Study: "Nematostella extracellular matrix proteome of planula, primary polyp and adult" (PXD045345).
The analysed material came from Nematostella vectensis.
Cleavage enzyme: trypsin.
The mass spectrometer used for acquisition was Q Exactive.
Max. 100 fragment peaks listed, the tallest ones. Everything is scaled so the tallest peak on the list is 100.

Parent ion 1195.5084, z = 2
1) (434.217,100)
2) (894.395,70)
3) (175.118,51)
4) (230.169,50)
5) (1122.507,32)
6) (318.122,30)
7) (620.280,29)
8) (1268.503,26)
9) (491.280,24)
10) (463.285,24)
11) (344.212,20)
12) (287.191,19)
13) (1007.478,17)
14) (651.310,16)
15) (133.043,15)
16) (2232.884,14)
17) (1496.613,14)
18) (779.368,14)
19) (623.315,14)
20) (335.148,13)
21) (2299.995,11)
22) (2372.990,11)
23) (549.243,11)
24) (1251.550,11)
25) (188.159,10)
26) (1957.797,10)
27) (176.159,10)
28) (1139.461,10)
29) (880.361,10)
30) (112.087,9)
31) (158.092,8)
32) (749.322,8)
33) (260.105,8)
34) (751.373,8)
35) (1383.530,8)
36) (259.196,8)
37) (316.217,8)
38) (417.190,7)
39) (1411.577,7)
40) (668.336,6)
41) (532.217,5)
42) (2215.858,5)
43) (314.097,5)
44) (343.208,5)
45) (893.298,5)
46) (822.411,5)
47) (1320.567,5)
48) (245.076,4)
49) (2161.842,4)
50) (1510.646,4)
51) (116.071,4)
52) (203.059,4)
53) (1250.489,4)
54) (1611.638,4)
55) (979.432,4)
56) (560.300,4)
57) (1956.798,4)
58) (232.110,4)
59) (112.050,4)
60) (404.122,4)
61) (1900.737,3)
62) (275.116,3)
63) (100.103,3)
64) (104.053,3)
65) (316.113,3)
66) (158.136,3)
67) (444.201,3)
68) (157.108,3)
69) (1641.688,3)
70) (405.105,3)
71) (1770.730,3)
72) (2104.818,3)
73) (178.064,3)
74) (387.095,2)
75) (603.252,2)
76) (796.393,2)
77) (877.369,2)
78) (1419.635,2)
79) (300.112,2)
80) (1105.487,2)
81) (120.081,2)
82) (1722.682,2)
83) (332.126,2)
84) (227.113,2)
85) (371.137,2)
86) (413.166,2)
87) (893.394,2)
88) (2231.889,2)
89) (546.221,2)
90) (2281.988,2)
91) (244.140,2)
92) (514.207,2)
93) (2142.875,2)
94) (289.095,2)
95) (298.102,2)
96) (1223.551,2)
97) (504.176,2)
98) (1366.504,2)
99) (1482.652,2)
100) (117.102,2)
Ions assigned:
| m/z | ion |
|---|---|
| 175.118 | y1 +R |
| 335.148 | y2 +C(+57.02) |
| 434.217 | y3 +V |
| 549.243 | y4 +D |
| 620.280 | y5 +A |
| 749.322 | y6 +E |
| 880.361 | y7 +M |
| 979.432 | y8 +V |
| 1139.461 | y9 +C(+57.02) |
| 1268.503 | y10 +E |
| 1383.530 | y11 +D |
| 1496.613 | y12 +I |
| 1611.638 | y13 +D |
| 287.191 | b1 +(+229.16)-G |
| 344.212 | b2 +G |
| 491.280 | b3 +F |
| 651.310 | b4 +C(+57.02) |
| 779.368 | b5 +Q |
| 894.395 | b6 +D |
| 1007.478 | b7 +I |
| 1122.507 | b8 +D |
| 1251.550 | b9 +E |
| 1411.577 | b10 +C(+57.02) |
| 1510.646 | b11 +V |
| 1641.688 | b12 +M |
| 1770.730 | b13 +E |
| 1956.798 | b15 +AD |
| 157.108 | y1-H2O |
| 158.092 | y1-NH3 |
| 318.122 | y2-NH3 |
| 417.190 | y3-NH3 |
| 532.217 | y4-NH3 |
| 603.252 | y5-NH3 |
| 1250.489 | y10-H2O |
| 1366.504 | y11-NH3 |
| 1722.682 | y14-NH3 |
| 877.369 | b6-NH3 |
| 1105.487 | b8-NH3 |
| 259.196 | a1 |
| 316.217 | a2 |
| 463.285 | a3 |
| 623.315 | a4 |
| 751.373 | a5 |
| 1223.551 | a9 |
| 1482.652 | a11 |
| 232.110 | internal C(+57.02)V-CO |
| 245.076 | internal DE |
| 260.105 | internal C(+57.02)V |
| 289.095 | internal C(+57.02)Q |
| 298.102 | internal EAD-H2O |
| 316.113 | internal EAD |
| 332.126 | internal MEA |
| 387.095 | internal DEC(+57.02)-H2O |
| 404.122 | internal C(+57.02)QD |
| 405.105 | internal DEC(+57.02) |
| 504.176 | internal DEC(+57.02)V |
| 104.053 | immonium M |
| 112.087 | immonium R-NH3 |
| 120.081 | immonium F |
| 133.043 | immonium C(cam) |
| 230.169 | cleaved tag |
Suggested sequence: (+229.16)-GGFC(+57.02)QDIDEC(+57.02)VMEADVC(+57.02)R
Chance of being right: 0.99
Modified residues: a TMT 6/10/11-plex tag on the N-terminus, carbamidomethylation on C4, carbamidomethylation on C10 and carbamidomethylation on C17; Molecular formula: C93[13C]4H153N26[15N]O35S4; Calculated mass: 2389.0010 Da; Share of listed intensity explained: 82%; Bonds covered: 17 of 17; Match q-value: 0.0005; Species: Nematostella vectensis; Order not fixed by the main ion series: none